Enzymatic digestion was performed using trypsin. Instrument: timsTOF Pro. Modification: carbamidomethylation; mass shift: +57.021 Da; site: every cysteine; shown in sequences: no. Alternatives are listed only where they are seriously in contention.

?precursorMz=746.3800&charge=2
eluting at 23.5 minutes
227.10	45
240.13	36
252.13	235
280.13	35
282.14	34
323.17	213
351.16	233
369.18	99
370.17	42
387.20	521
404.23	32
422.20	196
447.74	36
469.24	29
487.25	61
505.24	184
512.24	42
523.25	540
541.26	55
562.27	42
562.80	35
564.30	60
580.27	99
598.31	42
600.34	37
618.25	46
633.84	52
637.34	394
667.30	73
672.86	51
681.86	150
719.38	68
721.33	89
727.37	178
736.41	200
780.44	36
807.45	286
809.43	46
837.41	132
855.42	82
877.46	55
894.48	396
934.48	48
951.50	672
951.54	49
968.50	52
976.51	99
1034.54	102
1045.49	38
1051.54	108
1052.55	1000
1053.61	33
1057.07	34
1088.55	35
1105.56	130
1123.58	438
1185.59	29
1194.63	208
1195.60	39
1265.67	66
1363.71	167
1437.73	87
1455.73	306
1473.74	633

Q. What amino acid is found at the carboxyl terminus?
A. Arginine, written R.

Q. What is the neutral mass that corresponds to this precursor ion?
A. Evaluating 2 × (m/z − 1.00728) gives 1490.745 Da.

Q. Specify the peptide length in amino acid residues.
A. 15 amino acid residues.

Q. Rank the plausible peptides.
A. EPAAATGSAVLHPDR (99%)

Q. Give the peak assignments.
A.
y10	1052.55
y9	951.50
b6-H2O	523.25
y3	387.20
y11	1123.58
y8	894.48
y5	637.34
y7	807.45
b4-H2O	351.16
y12	1194.63
y6	736.41
b5-H2O	422.20
y14++	681.86
b10-H2O	837.41
b12	1105.56
y10-H2O	1034.54
b7-H2O	580.27
b4	369.18
b10	855.42
b8-H2O	667.30
y6-NH3	719.38
y8-NH3	877.46
b6	541.26
b11	968.50
y9-NH3	934.48
b2	227.10
y3-NH3	370.17
internal PAA	240.13
y8++	447.74
b3-H2O	280.13
y7++	404.23
internal PAAATG	469.24

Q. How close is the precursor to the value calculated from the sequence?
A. The expected m/z is 746.3812, making the error -1.5 ppm.

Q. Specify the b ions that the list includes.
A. b2, b4, b6, b10, b11 and b12.

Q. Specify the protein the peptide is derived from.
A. Gonadal-soma derived growth factor (Q1HG86, Oncorhynchus mykiss), residues 29 to 43; it is shared, with other genes numbering 2.